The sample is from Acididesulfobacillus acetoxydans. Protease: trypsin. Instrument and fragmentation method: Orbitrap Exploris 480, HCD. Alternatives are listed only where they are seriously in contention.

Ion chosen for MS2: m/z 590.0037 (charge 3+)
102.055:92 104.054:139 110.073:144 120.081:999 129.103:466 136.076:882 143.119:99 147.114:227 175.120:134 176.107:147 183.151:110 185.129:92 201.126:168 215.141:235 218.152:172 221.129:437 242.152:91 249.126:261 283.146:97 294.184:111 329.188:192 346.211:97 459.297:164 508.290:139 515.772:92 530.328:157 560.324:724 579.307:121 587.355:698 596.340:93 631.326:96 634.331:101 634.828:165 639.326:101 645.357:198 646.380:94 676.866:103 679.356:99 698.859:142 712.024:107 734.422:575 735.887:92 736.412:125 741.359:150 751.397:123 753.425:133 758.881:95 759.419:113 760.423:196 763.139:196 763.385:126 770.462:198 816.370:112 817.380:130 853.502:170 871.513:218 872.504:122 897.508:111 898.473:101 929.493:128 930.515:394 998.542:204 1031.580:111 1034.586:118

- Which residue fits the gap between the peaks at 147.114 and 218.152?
  The gap is 71.038, which matches alanine (A), residue mass 71.037.

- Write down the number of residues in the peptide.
  Number of residues: 16.

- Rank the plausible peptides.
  {"KQFGVPLTYFGAIQAK": 0.99}

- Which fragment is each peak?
  120.081 immonium F
129.103 y1-H2O
136.076 immonium Y
147.114 y1
185.129 int(AI)
201.126 y2-NH3
215.141 int(LT)
218.152 y2
242.152 int(IQ)
294.184 y6²⁺
329.188 b6²⁺
346.211 y3
459.297 y4
530.328 y5
560.324 b5
587.355 y6
734.422 y7
753.425 b7-NH3
770.462 b7
853.502 b8-H2O
871.513 b8
998.542 y9
1034.586 b9